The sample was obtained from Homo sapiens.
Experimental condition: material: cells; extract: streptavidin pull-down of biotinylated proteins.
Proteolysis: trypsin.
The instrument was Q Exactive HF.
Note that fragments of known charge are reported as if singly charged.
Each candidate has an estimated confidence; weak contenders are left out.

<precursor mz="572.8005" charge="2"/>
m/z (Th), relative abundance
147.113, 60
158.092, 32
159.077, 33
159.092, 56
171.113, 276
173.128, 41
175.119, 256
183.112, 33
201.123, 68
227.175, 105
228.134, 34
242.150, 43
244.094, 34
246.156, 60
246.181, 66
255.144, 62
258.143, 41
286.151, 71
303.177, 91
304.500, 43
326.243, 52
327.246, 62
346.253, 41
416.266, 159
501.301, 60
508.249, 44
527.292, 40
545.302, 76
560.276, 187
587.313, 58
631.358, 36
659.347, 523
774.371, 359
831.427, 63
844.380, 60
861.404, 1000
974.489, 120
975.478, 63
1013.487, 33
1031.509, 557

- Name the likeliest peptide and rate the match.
  LGLSDNEIQR
Reliability: very high
Alternatives: nothing close

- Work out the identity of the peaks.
  y1 +R at 175.119, y2 +Q at 303.177, y4 +EI at 545.302, y5 +N at 659.347, y6 +D at 774.371, y7 +S at 861.404, y8 +L at 974.489, y9 +G at 1031.509, b2 +LG at 171.113, y1-NH3 at 158.092, y2-NH3 at 286.151, y4-H2O at 527.292, y7-NH3 at 844.380, int LS-CO at 173.128, int LS-H2O at 183.112, int LS at 201.123, int IQ at 242.150, int NE at 244.094, int GLS at 258.143

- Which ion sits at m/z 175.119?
  It is y1 at m/z 175.119: the last residue (R), charge 1+.